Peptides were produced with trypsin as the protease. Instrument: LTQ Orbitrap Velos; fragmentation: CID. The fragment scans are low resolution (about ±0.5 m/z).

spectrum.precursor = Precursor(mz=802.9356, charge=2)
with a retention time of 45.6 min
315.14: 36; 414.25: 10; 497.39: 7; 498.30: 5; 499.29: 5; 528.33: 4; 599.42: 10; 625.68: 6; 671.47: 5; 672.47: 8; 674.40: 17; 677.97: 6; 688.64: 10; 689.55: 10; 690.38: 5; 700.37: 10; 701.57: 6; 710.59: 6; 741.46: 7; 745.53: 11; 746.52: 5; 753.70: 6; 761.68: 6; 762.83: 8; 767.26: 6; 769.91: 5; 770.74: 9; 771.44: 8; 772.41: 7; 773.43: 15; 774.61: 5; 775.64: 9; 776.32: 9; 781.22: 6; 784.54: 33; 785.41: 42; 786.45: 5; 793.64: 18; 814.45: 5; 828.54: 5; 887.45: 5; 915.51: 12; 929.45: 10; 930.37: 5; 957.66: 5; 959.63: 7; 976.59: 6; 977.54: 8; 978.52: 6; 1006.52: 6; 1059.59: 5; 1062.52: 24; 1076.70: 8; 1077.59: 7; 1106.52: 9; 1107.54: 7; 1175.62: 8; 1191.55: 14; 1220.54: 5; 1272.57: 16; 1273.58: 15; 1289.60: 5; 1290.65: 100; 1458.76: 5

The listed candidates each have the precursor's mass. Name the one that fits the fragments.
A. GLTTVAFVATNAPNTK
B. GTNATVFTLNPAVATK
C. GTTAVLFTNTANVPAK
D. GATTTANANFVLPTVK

The answer is C, GTTAVLFTNTANVPAK. The matched b and y ions number 6 for A, 3 for B, 16 for C and 3 for D.

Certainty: 99%
Identified fragments: 315.14 = y3, 414.25 = y4, 528.33 = y5, 599.42 = y6, 672.47 = b7-H2O, 690.38 = b7, 700.37 = y7, 701.57 = y7 13C, 773.43 = b8-H2O, 774.61 = b8-H2O 13C, 814.45 = y8, 887.45 = b9-H2O, 915.51 = y9, 1006.52 = b10, 1059.59 = b11-H2O, 1062.52 = y10, 1175.62 = y11, 1191.55 = b12, 1272.57 = b13-H2O, 1290.65 = b13, 1458.76 = b15